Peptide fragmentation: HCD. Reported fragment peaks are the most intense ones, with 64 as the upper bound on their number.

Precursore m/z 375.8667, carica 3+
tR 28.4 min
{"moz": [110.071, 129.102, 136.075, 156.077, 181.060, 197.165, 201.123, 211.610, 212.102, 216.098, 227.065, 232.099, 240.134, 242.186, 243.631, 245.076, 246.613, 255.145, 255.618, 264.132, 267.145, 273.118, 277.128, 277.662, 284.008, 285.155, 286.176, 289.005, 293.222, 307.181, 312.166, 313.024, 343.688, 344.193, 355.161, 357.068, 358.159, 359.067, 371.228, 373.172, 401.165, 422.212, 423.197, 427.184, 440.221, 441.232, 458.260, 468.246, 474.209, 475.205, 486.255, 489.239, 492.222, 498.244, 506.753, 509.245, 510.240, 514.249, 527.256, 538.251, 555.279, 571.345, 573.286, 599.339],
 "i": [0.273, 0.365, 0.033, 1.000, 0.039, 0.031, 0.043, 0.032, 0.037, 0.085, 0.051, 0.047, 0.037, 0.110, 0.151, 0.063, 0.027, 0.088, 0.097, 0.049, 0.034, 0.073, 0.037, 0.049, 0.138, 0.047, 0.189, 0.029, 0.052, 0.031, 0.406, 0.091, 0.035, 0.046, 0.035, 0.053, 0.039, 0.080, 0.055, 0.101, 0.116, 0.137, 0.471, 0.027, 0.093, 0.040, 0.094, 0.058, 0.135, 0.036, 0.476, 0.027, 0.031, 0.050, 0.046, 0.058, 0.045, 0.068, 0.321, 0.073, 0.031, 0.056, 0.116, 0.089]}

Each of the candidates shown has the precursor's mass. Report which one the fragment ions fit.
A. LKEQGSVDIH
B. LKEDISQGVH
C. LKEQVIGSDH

Choice B, LKEDISQGVH. In terms of matched b and y ions, the counts are 4 for A, 13 for B and 4 for C.

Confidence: confident
Peak assignments:
156.08,y_1
486.26,b_4
423.20,y_4-NH3
312.17,y_3
527.26,y_5
110.07,Imm-H
243.63,b_4++
422.21,y_4-H2O
242.19,b_2
373.17,int KED
255.62,y_5-NH3++
458.26,a_4
440.22,y_4
599.34,b_5
255.15,y_2
216.10,int SQ
273.12,int SQG
245.08,int ED
509.25,y_5-H2O
468.25,b_4-H2O
571.35,a_5
371.23,b_3
227.07,int ED-H2O
498.24,y_9-NH3++
264.13,y_5++
285.16,int QGV
506.75,y_9++
201.12,int IS
358.16,int EDI
212.10,y_4-NH3++
343.69,b_6++
355.16,int KED-H2O